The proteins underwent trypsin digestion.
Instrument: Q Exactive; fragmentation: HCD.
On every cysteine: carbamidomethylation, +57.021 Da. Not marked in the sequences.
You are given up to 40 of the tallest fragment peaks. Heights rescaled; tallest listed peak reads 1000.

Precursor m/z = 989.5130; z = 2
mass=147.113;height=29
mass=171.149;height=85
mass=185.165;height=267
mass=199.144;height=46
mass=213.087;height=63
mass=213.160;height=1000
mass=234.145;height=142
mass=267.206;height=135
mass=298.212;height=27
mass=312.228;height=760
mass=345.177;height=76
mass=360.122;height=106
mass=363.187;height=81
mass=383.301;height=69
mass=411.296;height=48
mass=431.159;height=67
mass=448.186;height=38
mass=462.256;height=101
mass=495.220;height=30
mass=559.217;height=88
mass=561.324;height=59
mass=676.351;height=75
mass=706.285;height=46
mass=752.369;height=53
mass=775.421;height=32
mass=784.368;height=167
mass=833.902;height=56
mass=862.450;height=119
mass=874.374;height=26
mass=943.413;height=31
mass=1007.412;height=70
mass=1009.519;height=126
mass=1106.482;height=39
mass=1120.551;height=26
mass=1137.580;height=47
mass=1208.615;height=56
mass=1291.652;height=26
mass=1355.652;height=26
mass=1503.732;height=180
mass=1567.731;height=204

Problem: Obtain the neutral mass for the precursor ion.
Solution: M = (m/z − 1.00728) × 2 = 1977.011 Da.

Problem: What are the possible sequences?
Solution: VLVVPDM[Oxidation]AQFSVDVVESK, probability 99%

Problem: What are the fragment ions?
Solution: y1 147.11 | int(VV-CO) 171.15 | a2 185.17 | int(VV) 199.14 | int(PD) 213.09 | b2 213.16 | y2 234.15 | b3 312.23 | y3-H2O 345.18 | int(PDM[Oxidation]) 360.12 | y3 363.19 | a4 383.30 | b4 411.30 | int(PDM[Oxidation]A) 431.16 | y4 462.26 | int(PDM[Oxidation]AQ) 559.22 | y5 561.32 | y6 676.35 | int(PDM[Oxidation]AQF) 706.29 | y14-CH4SO 2+ 752.37 | y7 775.42 | y14 2+ 784.37 | y15 2+ 833.90 | y8 862.45 | y9 1009.52 | y10-NH3 1120.55 | y10 1137.58 | y11 1208.62 | y12-CH4SO 1291.65 | y12 1355.65 | y14-CH4SO 1503.73 | y14 1567.73

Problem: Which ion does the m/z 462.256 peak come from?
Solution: m/z 462.256 corresponds to y4, i.e. the last 4 residues (VESK), charge 1+.

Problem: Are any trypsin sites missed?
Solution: Count: 0.